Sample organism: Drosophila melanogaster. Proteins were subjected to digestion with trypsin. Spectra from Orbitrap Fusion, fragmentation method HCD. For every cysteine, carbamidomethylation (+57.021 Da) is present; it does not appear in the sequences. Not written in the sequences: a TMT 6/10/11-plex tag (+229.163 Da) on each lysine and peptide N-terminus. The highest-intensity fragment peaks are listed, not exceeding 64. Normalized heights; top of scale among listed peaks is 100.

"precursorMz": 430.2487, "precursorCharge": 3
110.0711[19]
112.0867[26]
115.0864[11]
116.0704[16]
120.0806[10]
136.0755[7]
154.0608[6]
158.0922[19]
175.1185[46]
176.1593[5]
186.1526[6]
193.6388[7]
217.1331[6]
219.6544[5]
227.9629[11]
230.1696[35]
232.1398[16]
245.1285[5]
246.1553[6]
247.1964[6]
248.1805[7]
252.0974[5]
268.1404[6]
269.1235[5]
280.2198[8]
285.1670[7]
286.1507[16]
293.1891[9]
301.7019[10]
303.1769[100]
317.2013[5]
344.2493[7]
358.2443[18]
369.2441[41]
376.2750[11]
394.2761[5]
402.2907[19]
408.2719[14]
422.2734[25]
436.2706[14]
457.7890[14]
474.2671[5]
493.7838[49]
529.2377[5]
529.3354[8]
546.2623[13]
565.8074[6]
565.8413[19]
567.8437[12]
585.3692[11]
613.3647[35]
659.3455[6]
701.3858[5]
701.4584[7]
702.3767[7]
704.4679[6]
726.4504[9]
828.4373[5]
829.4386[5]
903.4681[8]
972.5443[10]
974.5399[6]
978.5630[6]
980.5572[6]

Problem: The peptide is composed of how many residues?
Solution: Peptide length = 8 residues.

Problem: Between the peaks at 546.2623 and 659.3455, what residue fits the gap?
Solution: A residue mass of 113.0841, that of leucine or isoleucine (L/I), matches the observed gap of 113.0832.

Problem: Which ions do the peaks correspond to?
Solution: y1 at 175.12, y2 at 303.18, y4 at 546.26, y5 at 659.35, y7 at 903.47, b1^2+ at 193.64, b5^2+ at 436.27, b6^2+ at 493.78, y1-NH3 at 158.09, y2-H2O at 285.17, y2-NH3 at 286.15, y4-NH3 at 529.24, b3-NH3 at 613.36, b4-NH3 at 726.45, imm. R-NH3 at 112.09, imm. F at 120.08, tag ion at 230.17

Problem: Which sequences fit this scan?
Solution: RPFLQDQR
Confidence in the match: confident, 99%
Competing matches: -

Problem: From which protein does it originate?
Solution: Anastral spindle 1, isoform A (ana1, Q9VC64), residues 890 to 897 (other genes whose proteins hold it: 1).

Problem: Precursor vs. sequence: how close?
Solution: The deviation from the calculated m/z of 430.2490 is -0.6 ppm.

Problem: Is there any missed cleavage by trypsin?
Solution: Missed cleavages: none.